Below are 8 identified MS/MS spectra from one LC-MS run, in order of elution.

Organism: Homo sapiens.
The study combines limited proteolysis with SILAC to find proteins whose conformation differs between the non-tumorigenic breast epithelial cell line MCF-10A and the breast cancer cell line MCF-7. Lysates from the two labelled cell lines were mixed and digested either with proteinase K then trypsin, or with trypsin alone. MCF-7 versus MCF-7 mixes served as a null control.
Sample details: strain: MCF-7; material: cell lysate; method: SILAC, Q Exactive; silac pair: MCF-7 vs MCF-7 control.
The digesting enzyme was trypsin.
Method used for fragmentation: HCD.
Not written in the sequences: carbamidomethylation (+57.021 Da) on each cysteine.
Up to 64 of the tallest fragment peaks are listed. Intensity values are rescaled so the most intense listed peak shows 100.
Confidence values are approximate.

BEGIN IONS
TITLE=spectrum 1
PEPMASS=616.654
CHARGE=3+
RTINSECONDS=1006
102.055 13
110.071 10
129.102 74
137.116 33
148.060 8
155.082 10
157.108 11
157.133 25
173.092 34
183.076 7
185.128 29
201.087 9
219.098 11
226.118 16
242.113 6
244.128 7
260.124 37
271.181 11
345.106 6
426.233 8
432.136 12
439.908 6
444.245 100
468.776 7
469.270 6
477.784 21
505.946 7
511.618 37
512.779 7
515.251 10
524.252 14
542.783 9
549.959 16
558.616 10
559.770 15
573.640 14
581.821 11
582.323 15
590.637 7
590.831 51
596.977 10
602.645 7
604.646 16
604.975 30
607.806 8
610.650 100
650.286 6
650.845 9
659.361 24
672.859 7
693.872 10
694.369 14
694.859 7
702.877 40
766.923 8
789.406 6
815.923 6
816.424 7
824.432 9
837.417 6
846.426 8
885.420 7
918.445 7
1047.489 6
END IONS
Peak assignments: y4++ (271.18), y7++ (477.78), y9++ (590.83), y10++ (659.36), y11++ (702.88), y12++ (766.92), y12+++ (511.62), y13++ (824.43), y13+++ (549.96), y14+++ (573.64), b2 (201.09), b14++ (837.42), y1-H2O (157.11), y7-H2O++ (468.78), y7-NH3++ (469.27), y9-H2O++ (581.82), y9-NH3++ (582.32), y10-NH3++ (650.85), y11-H2O++ (693.87), y11-NH3++ (694.37), y13-NH3++ (815.92), b2-H2O (183.08), b6-H2O (650.29), a1 (102.06), a2 (173.09), precursor-H2O+++ (610.65), Imm-H (110.07), y13-NH3++ iso1 (816.42)
Candidate peptides:
1. EADKSHPEQRELRPR, high, 99%
Chemical formula: C76H126N28O26
From protein: Na(+)/H(+) exchange regulatory cofactor NHE-RF1 (NHERF1, O14745)
Position in protein: 139-153
Neutral mass: 1846.940 Da

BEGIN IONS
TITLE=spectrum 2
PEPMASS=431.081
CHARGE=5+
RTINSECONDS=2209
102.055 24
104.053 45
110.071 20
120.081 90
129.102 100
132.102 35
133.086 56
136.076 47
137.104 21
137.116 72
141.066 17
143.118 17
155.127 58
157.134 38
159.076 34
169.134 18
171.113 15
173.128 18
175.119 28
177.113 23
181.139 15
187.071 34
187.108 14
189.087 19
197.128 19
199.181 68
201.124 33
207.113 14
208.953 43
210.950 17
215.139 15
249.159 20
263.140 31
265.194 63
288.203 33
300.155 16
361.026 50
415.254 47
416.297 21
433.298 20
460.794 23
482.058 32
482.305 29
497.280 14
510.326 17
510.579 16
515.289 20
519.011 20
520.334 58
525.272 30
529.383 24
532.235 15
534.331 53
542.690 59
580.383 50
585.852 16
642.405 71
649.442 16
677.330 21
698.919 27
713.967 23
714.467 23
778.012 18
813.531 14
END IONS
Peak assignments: y1 (175.12), y2 (288.20), y3 (416.30), y4 (529.38), y4++ (265.19), y10++ (649.44), y10+++ (433.30), y11++ (713.97), y12++ (778.01), y12+++ (519.01), y13++ (813.53), y13+++ (542.69), y14+++ (580.38), y16+++ (642.41), a2 (199.18), internal IGE (300.16), Imm-E (102.06), y11++ iso1 (714.47)
Candidate peptides:
1. LIGELAKEIRKKKDLKIR, high, 99%
Chemical formula: C97H179N29O25
From protein: Protein S100-A13 (S100A13, Q99584)
Position in protein: 79-96
Neutral mass: 2150.369 Da

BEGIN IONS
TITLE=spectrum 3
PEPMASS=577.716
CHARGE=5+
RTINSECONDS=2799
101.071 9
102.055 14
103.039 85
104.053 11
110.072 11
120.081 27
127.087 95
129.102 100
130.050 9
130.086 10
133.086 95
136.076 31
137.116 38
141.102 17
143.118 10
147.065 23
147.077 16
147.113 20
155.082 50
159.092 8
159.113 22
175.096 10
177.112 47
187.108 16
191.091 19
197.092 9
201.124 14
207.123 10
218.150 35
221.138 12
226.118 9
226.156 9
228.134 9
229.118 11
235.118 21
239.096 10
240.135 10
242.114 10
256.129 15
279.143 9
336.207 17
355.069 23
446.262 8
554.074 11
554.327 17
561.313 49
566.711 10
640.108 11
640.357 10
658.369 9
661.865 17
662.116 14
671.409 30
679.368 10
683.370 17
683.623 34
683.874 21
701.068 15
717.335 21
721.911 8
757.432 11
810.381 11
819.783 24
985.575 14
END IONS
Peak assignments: y1 (147.11), y2 (218.15), y4 (446.26), y6 (671.41), y6++ (336.21), y10 (985.58), y14++ (721.91), y15++ (757.43), y23+++ (819.78), b2 (155.08), b3 (242.11), y1-H2O (129.10), y1-NH3 (130.09), y2-NH3 (201.12), a2 (127.09), Imm-Q (101.07), Imm-E (102.06), Imm-M (104.05)
Candidate peptides:
1. GPSSVEDIKAKMQASIEKGGSLPKVEAK, fairly high, 90%
Chemical formula: C124H214N34O42S
From protein: Nucleophosmin (NPM1, P06748)
Position in protein: 240-267
Neutral mass: 2883.544 Da

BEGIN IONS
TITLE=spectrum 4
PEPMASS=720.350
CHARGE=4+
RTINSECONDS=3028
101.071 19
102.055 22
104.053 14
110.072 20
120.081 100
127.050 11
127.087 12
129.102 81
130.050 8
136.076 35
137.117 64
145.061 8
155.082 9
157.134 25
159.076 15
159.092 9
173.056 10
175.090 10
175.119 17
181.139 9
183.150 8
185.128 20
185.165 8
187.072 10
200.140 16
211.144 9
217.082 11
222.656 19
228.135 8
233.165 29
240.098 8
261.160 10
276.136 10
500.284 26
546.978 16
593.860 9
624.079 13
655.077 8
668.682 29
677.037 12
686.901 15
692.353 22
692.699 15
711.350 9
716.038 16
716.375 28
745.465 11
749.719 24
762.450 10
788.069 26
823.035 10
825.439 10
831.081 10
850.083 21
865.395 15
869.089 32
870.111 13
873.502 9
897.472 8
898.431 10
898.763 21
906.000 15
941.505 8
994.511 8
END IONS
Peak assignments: y1 (175.12), y3++ (222.66), y8++ (500.28), y17+++ (668.68), y18+++ (692.35), y19+++ (716.04), y20+++ (749.72), y21+++ (788.07), y22+++ (831.08), y23+++ (850.08), y24+++ (869.09), b2 (173.06), a2 (145.06), Imm-E (102.06), Imm-F (120.08), y19+++ iso1 (716.38)
Candidate peptides:
1. GDTGGEDTAAPGRFSFSPEPTLEDIRR, fairly high, 90%
Chemical formula: C122H188N36O45
From protein: dCTP pyrophosphatase 1 (DCTPP1, Q9H773)
Position in protein: 10-36
Neutral mass: 2877.371 Da

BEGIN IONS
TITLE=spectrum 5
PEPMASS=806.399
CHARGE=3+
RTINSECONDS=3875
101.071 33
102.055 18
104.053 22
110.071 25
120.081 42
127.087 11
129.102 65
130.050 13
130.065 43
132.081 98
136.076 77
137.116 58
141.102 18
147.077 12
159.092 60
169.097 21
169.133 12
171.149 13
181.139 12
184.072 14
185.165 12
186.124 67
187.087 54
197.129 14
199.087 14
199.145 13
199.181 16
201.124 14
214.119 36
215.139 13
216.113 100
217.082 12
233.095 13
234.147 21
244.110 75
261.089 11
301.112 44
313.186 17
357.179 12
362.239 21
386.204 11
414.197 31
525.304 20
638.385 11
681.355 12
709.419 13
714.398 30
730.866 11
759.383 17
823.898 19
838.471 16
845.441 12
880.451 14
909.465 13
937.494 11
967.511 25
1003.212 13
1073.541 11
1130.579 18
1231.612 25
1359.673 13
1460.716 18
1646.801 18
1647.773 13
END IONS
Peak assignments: y2 (234.15), y3 (362.24), y4 (525.30), y5 (638.39), y6 (709.42), y7 (838.47), y8 (967.51), y9 (1130.58), y10 (1231.61), y11 (1359.67), y12 (1460.72), y12++ (730.87), y13 (1646.80), y13++ (823.90), y14++ (880.45), b2 (244.11), y1-H2O (129.10), a2 (216.11), internal GDQ (301.11), internal DQL (357.18), internal GDQL (414.20), Imm-Q (101.07), Imm-E (102.06), Imm-Y (136.08), Imm-W (159.09)
Candidate peptides:
1. GWGDQLIWTQTYEEALYKSK selected as M+1, fairly high, 85%
2. GWGDQ(deam)LIWTQTYEEALYKSK, very low, 5%
A deamidated peptide is hard to tell from a heavier isotope of the unmodified one.
Chemical formula: C112H162N26O34
From protein: Anterior gradient protein 2 homolog (AGR2, O95994)
Position in protein: 47-66
Neutral mass: 2416.175 Da (M+1 peak)

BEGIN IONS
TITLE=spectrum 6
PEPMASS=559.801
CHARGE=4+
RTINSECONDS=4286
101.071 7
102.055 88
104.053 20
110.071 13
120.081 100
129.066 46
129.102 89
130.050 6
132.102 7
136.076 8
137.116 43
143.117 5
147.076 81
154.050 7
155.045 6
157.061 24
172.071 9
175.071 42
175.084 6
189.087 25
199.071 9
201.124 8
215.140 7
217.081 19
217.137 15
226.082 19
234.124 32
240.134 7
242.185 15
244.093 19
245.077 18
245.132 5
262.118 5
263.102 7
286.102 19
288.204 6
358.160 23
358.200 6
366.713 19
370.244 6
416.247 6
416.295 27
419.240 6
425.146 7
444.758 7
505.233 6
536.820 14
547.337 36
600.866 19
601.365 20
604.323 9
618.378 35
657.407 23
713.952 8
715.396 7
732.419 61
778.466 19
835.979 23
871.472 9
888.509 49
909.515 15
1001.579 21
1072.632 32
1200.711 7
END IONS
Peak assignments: y3 (416.30), y4 (547.34), y5 (618.38), y6 (732.42), y6++ (366.71), y7++ (416.25), y8 (888.51), y8++ (444.76), y9 (1001.58), y10 (1072.63), y10++ (536.82), y11 (1200.71), y11++ (600.87), y12++ (657.41), y13++ (713.95), y14++ (778.47), y15++ (835.98), y16++ (909.52), b2 (175.07), y1-H2O (129.10), y6-NH3 (715.40), y6-NH3++ (358.20), y8-NH3 (871.47), b2-H2O (157.06), b3-H2O (286.10), a2 (147.08), internal SE-CO (189.09), internal SE-H2O (199.07), internal SE (217.08), internal ML-CO (217.14), internal EN-H2O (226.08), internal NF-CO (234.12), internal LK (242.19), internal EN (244.09), internal DE (245.08), internal ML (245.13), internal NF (262.12), internal FD (263.10), internal DEL (358.16), internal KALG (370.24), internal FDEL (505.23), Imm-E (102.06), Imm-M (104.05), Imm-F (120.08), y11++ iso1 (601.37)
Candidate peptides:
1. SSENFDELLKALGVNAMLRK selected as M+1, fairly high, 85%
Chemical formula: C97H163N27O31S
From protein: Cellular retinoic acid-binding protein 1 (CRABP1, P29762)
Position in protein: 12-31
Neutral mass: 2235.175 Da (M+1 peak)

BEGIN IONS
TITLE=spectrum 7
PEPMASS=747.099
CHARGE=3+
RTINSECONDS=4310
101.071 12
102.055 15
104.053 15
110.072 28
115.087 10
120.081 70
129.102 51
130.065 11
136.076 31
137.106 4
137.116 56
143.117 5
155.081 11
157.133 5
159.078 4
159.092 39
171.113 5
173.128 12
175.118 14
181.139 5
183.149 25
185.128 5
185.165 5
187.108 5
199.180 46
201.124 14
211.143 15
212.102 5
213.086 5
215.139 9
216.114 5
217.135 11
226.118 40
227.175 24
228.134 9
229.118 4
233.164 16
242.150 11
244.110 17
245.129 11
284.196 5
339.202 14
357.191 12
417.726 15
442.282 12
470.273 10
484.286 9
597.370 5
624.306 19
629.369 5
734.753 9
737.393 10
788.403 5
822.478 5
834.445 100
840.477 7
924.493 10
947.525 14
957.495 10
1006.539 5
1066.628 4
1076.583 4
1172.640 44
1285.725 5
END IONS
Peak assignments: y1 (175.12), y5 (624.31), y6 (737.39), y7 (834.45), y7++ (417.73), y8 (947.53), y10 (1172.64), y11 (1285.73), b2 (227.18), b3 (284.20), b4 (470.27), b9 (1066.63), a2 (199.18), a4 (442.28), internal LG-CO (143.12), internal LG (171.11), internal LP-CO (183.15), internal LP (211.14), internal IT (215.14), internal PQ (226.12), internal IQ (242.15), internal LPQ (339.20), internal LGW (357.19), internal IQNK (484.29), Imm-Q (101.07), Imm-F (120.08), Imm-W (159.09)
Candidate peptides:
1. LLGWIQNKLPQLPITNFSR selected as M+1, fairly high, 90%
Chemical formula: C105H168N28O26
From protein: Filamin-A (FLNA, P21333)
Position in protein: 172-190
Neutral mass: 2238.275 Da (M+1 peak)

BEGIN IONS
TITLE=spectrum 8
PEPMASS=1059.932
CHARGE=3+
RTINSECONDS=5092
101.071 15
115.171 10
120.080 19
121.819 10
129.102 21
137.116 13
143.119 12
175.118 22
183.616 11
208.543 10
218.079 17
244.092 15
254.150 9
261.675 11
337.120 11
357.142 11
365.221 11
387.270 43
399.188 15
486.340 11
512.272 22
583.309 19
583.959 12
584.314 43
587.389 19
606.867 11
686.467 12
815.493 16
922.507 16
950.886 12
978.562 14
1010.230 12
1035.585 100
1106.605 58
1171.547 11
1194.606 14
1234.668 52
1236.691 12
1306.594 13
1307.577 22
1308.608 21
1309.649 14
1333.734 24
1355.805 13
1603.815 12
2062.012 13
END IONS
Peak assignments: y1 (175.12), y3 (387.27), y4 (486.34), y5 (587.39), y6 (686.47), y7 (815.49), y8 (978.56), y9 (1035.59), y10 (1106.61), y11 (1234.67), y12 (1333.73), b19++ (922.51), Imm-Q (101.07), Imm-F (120.08)
Candidate peptides:
1. KIAIFGATGQTGLTTLAQAVQAGYEVTVLVR selected as M+1, fairly high, 90%
Chemical formula: C143H238N38O43
From protein: Flavin reductase (NADPH) (BLVRB, P30043)
Position in protein: 5-35
Neutral mass: 3176.774 Da (M+1 peak)